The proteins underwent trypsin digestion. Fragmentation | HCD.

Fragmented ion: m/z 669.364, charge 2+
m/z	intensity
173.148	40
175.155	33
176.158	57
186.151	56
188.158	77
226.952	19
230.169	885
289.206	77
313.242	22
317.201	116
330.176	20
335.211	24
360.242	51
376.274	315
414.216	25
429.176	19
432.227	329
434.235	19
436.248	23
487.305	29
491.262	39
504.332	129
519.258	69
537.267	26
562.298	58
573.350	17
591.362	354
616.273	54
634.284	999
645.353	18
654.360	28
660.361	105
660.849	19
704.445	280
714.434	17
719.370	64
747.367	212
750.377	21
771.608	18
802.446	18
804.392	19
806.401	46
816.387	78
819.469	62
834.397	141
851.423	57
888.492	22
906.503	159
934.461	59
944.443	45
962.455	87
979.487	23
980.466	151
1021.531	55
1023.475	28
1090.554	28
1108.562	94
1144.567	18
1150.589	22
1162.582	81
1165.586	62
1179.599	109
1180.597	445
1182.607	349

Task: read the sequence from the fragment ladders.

At charge 2+, a precursor m/z of 669.364 gives a neutral mass of 1336.713 Da.

With water plus a proton (19.018) as the starting point, the y ladder from the C-terminus reads:
y1 376.274: +357.256 = K(+229.16)
y2 504.332: +128.058 = Q
y3 591.362: +87.030 = S
y4 704.445: +113.083 = L/I
y5 819.469: +115.024 = D
y6 906.503: +87.034 = S
y7 1021.531: +115.028 = D
Spacing between the final y ion and MH+: 316.19 = S with the terminal +229.16

Start at 1.007 (a proton) and follow the b series from the N-terminus:
b1 317.201: +316.194 = S with the terminal +229.16
b2 432.227: +115.026 = D
b3 519.258: +87.031 = S
b4 634.284: +115.026 = D
b5 747.367: +113.083 = L/I
b6 834.397: +87.030 = S
b7 962.455: +128.058 = Q
Interval from the last b ion to the full peptide (MH+ less H2O): 357.26 = K(+229.16)

Assigned peptide [+229.1629]-SDSDISQK[+229.1629], theoretical mass 1336.724 Da. The masses do not tell L from I, so that choice is not read from the ladders.

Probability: 99%
Fragment annotation: tag ion = 230.169, a1 = 289.206, b1 = 317.201, y1 = 376.274, b2-H2O = 414.216, b2 = 432.227, y2-NH3 = 487.305, a3 = 491.262, y2 = 504.332, b3 = 519.258, y3-H2O = 573.350, y3 = 591.362, b4-H2O = 616.273, b4 = 634.284, precursor-H2O++ = 660.361, precursor-NH3++ = 660.849, y4 = 704.445, a5 = 719.370, b5 = 747.367, y5-NH3 = 802.446, a6 = 806.401, b6-H2O = 816.387, y5 = 819.469, b6 = 834.397, y6-H2O = 888.492, y6 = 906.503, a7 = 934.461, b7-H2O = 944.443, b7 = 962.455, y7 = 1021.531